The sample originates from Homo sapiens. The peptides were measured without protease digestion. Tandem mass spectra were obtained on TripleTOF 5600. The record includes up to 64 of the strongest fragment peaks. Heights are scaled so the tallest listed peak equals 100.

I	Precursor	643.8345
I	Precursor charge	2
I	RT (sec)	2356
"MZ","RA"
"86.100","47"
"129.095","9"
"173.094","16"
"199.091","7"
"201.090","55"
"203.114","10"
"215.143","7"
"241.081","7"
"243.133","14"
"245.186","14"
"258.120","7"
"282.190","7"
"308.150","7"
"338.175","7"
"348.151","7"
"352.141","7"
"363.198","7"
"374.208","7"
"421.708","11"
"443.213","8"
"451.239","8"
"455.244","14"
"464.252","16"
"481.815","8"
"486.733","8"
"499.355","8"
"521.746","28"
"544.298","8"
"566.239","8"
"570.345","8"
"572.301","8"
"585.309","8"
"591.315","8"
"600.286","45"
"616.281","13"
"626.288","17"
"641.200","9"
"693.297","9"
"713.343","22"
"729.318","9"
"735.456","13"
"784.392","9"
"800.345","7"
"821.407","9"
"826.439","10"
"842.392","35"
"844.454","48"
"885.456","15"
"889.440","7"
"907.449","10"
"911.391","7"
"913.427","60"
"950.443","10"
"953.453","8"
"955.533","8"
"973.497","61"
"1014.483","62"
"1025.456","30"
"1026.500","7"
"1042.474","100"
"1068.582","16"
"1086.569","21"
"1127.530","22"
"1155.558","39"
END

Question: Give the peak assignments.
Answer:
1042.474,b_9
1014.483,a_9
973.497,y_8
913.427,b_8
201.090,b_2
844.454,y_7
1155.558,b_10
1025.456,b_9-NH3
521.746,b_9++
1086.569,y_9
173.094,a_2
1068.582,y_9-H2O
245.186,y_2
243.133,internal EL
826.439,y_7-H2O
784.392,b_7
443.213,b_4

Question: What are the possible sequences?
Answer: {"AELEGRQEELL": "99%"}